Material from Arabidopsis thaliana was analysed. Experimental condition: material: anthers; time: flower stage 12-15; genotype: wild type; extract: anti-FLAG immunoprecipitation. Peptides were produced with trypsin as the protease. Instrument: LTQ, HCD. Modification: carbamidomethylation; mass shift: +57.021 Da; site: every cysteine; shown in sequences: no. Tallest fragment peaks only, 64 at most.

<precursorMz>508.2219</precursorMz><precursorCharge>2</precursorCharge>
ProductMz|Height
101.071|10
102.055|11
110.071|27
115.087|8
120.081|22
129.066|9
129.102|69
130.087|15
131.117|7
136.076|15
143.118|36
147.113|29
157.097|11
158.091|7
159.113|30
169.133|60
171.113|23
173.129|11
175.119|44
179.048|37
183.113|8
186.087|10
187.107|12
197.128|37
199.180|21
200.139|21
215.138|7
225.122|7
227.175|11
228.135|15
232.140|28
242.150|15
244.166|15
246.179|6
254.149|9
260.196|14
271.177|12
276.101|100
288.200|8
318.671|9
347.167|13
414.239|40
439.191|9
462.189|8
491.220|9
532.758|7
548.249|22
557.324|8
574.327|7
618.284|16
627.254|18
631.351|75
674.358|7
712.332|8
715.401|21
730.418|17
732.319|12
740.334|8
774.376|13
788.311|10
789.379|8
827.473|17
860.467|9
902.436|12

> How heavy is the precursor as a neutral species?
It comes to 1014.429 Da, via (m/z − 1.00728) × 2.

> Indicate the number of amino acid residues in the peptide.
Length: 9 residues.

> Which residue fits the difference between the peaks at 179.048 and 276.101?
The gap equals 97.053 and corresponds to proline (P), which has a residue mass of 97.053.

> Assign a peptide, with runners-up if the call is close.
TAHEMGIPC [0.98]

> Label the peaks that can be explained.
* 179.048 = y1
* 276.101 = y2
* 439.191 = b4
* 627.254 = b6
* 740.334 = b7
* 102.055 = immonium E
* 110.071 = immonium H

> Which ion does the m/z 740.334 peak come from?
The peak at m/z 740.334 is the ion b7, which here means the first 7 residues (TAHEMGI), charge 1+.

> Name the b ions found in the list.
b4, b6 and b7.

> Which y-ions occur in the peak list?
y1 and y2.